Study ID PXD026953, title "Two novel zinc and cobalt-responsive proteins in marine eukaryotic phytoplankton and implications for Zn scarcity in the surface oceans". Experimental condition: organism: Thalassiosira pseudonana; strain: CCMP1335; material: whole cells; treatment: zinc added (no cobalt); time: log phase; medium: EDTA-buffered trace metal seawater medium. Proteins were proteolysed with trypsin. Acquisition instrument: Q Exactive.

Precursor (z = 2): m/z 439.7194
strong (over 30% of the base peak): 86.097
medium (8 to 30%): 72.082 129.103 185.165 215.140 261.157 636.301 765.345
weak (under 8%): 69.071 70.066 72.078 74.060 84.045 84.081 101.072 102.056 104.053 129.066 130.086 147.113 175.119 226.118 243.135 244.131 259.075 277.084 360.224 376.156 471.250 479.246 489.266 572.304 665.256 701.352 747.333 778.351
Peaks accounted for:
147.113	y1
261.157	y2
360.224	y3
489.266	y4
636.301	y5
765.345	y6
243.135	b2
129.103	y1-H2O
130.086	y1-NH3
244.131	y2-NH3
471.250	y4-H2O
572.304	y5-CH4SO
747.333	y6-H2O
215.140	a2
259.075	internal EM(+15.99)-H2O
277.084	internal EM(+15.99)
376.156	internal M(+15.99)EV
72.082	V immonium
84.045	E-H2O immonium
84.081	K-NH3 immonium
86.097	L/I immonium
102.056	E immonium
104.053	M immonium
Interpretation: IEM(+15.99)EVNK
Confidence in the match: near certain
Mods: oxidation on M3; Molecular formula: C36H63N9O14S; Precursor mass error: +3.1 ppm; Matched intensity: 85%; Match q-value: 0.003; Measured neutral mass: 877.424 Da